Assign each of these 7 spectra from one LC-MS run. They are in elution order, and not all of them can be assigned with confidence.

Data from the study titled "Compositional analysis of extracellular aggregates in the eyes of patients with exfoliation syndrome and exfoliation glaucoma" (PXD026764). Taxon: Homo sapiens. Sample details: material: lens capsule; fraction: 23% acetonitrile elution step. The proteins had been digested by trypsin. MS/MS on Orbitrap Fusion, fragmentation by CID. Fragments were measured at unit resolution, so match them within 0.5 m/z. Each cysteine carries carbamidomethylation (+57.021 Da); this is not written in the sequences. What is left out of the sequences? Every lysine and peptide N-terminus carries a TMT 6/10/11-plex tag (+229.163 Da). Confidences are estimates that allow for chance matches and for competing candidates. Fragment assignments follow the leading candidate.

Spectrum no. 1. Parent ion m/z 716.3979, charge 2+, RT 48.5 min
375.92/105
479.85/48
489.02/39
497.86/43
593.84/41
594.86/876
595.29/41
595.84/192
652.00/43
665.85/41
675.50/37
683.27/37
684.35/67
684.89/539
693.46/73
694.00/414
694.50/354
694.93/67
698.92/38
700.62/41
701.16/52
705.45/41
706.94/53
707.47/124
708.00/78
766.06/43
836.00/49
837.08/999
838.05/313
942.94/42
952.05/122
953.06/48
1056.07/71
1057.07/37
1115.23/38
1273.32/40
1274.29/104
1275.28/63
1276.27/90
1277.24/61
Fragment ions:
mz,ion
375.92,y1
489.02,y2
652.00,y3
766.06,y4
837.08,y5
952.05,y6
1115.23,y7
479.85,b2
594.86,b3
665.85,b4
942.94,b6
1056.07,b7
838.05,y5 iso1
953.06,y6 iso1
1057.07,b7 iso1
Proposed sequence: SYN[Deamidated]ANYIK
Confidence: 0.95
Mods: deamidation on N3; Formula: C60[13C]8H104N12[15N]2O19; Calculated monoisotopic mass: 1430.7811 Da; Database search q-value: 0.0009; Taxon: Homo sapiens

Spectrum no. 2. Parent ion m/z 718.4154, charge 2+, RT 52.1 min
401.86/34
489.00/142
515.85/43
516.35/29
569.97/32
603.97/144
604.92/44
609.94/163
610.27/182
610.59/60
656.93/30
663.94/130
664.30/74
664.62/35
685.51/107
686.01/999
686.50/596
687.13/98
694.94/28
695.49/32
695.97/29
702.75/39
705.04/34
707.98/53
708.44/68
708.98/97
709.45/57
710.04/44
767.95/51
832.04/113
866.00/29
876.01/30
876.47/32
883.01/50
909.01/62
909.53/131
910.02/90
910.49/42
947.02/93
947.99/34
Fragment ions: no assignments
Proposed sequence: none found

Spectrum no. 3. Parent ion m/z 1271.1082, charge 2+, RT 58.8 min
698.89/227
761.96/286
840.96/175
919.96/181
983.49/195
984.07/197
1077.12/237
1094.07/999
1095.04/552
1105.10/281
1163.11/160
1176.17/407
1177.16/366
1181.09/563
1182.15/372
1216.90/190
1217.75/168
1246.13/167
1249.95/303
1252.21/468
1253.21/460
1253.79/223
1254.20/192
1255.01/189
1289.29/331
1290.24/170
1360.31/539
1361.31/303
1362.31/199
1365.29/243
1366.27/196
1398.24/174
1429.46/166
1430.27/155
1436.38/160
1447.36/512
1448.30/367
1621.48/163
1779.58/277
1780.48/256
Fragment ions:
mz,ion
1094.07,y9
1181.09,y10
1252.21,y11
1365.29,y12
1436.38,y13
1621.48,y15
1779.58,y17
761.96,b6
919.96,b8
1105.10,b10
1176.17,b11
1289.29,b12
1360.31,b13
1447.36,b14
1163.11,y10-H2O
1429.46,b14-H2O
1077.12,a10 or y9-NH3
1095.04,y9 iso1
1177.16,b11 iso1
1182.15,y10 iso1
1253.21,y11 iso1
1290.24,b12 iso1
1361.31,b13 iso1
1366.27,y12 iso1
1430.27,b14-H2O iso1
1448.30,b14 iso1
1780.48,y17 iso1
Proposed sequence: TSAGSEGTGQALASPGSCLEEFR
Confidence: 0.90
Mods: only the fixed ones; Formula: C102[13C]4H170N29[15N]O40S; Calculated monoisotopic mass: 2540.2016 Da; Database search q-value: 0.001; Taxon: Homo sapiens

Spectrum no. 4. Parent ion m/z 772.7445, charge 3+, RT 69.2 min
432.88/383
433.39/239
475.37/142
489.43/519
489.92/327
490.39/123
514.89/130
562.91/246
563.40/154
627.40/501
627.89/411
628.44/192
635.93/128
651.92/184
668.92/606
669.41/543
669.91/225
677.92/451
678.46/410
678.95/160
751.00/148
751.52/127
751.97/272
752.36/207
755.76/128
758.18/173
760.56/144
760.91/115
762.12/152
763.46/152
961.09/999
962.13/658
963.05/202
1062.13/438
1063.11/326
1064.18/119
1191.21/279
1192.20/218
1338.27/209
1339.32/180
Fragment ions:
mz,ion
635.93,y5
961.09,y8
1062.13,y9
1191.21,y10
1338.27,y11
669.41,y11 2+
514.89,b3
651.92,b4
751.00,b5
433.39,b6 2+
489.43,b7 2+
562.91,b8 2+
627.40,b9 2+
677.92,b10 2+
962.13,y8 iso1
1063.11,y9 iso1
1192.20,y10 iso1
1339.32,y11 iso1
Proposed sequence: N[Deamidated]AVHVNLFETPVEAQYVR
Confidence: 0.80
Not ruled out: NAVHVN[Deamidated]LFETPVEAQYVR, probability 0.05
The site of the modification is ambiguous.
Taxon: Homo sapiens

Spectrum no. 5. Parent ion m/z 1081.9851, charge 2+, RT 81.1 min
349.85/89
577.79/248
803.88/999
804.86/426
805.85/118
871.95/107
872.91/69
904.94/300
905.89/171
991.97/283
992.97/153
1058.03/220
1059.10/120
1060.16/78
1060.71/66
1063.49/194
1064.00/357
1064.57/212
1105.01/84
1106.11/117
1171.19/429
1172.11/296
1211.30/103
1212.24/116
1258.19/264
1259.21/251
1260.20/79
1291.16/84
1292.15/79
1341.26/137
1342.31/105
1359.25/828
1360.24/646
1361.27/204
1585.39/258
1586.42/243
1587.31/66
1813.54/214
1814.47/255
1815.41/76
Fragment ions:
mz,ion
349.85,y3
577.79,y5
803.88,y7
904.94,y8
991.97,y9
1105.01,y10
1291.16,y11
871.95,b5
1058.03,b6
1171.19,b7
1258.19,b8
1359.25,b9
1585.39,b11
1813.54,b13
1341.26,b9-H2O
804.86,y7 iso1
872.91,b5 iso1
905.89,y8 iso1
992.97,y9 iso1
1059.10,b6 iso1
1172.11,b7 iso1
1259.21,b8 iso1
1292.15,y11 iso1
1360.24,b9 iso1
1586.42,b11 iso1
1814.47,b13 iso1
Proposed sequence: NDYSYWLSTPEPMPM[Oxidation]S
Confidence: 0.50
Not ruled out: NDYSYWLSTPEPMP[Oxidation]MS, probability 0.25; NDYSYWLSTPEPM[Oxidation]PMS, probability 0.05; something else, probability 0.20
The site of the modification is ambiguous.

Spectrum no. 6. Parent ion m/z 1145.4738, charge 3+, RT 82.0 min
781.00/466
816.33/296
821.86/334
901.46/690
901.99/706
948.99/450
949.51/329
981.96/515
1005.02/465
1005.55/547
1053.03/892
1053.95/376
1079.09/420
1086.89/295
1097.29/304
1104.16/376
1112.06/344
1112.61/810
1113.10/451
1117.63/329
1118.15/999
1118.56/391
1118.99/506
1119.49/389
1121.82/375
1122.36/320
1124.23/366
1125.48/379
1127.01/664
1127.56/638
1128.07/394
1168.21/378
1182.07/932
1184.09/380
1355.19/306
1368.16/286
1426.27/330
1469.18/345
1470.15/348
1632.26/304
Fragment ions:
mz,ion
821.86,y6
981.96,y7
1053.03,y8
1182.07,y9
1368.16,y10
1469.18,y11
1632.26,y12
816.33,y12 2+
1097.29,y17 2+
1125.48,y18 2+
901.99,b14 2+
1127.01,b17 2+
1053.95,y8 iso1
1470.15,y11 iso1
Proposed sequence: Q[Deamidated]FLYGGCEGNANNFYTWEACDDACWR
Confidence: 0.25
Not ruled out: QFLYGGCEGNAN[Deamidated]NFYTWEACDDACWR, probability 0.25; QFLYGGCEGNANN[Deamidated]FYTWEACDDACWR, probability 0.15; QFLYGGCEGN[Deamidated]ANNFYTWEACDDACWR, probability 0.15; something else, probability 0.20
The site of the modification is ambiguous.

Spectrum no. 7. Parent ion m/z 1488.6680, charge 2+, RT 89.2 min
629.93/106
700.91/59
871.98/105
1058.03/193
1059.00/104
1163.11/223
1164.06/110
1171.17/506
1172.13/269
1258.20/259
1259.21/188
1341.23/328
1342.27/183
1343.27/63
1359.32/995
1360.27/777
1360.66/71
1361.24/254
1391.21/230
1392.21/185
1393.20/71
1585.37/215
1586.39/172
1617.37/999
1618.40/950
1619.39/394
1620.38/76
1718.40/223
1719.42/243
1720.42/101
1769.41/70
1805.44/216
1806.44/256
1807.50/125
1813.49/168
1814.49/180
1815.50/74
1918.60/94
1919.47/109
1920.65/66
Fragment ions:
mz,ion
629.93,y6
700.91,y7
1163.11,y11
1391.21,y13
1617.37,y15
1718.40,y16
1805.44,y17
1918.60,y18
871.98,b5
1058.03,b6
1171.17,b7
1258.20,b8
1359.32,b9
1585.37,b11
1813.49,b13
1341.23,b9-H2O
1059.00,b6 iso1
1164.06,y11 iso1
1172.13,b7 iso1
1259.21,b8 iso1
1360.27,b9 iso1
1392.21,y13 iso1
1586.39,b11 iso1
1618.40,y15 iso1
1719.42,y16 iso1
1806.44,y17 iso1
1814.49,b13 iso1
1919.47,y18 iso1
Proposed sequence: NDYSYWLSTPEPMPMSM[Oxidation]APITGEN
Confidence: 0.40
Not ruled out: NDYSYWLSTPEPMPM[Oxidation]SMAPITGEN, probability 0.20; NDYSYWLSTPEPMP[Oxidation]MSMAPITGEN, probability 0.15; NDYSYWLSTPEPMPMSMAP[Oxidation]ITGEN, probability 0.05; something else, probability 0.20
The site of the modification is ambiguous.
Taxon: Homo sapiens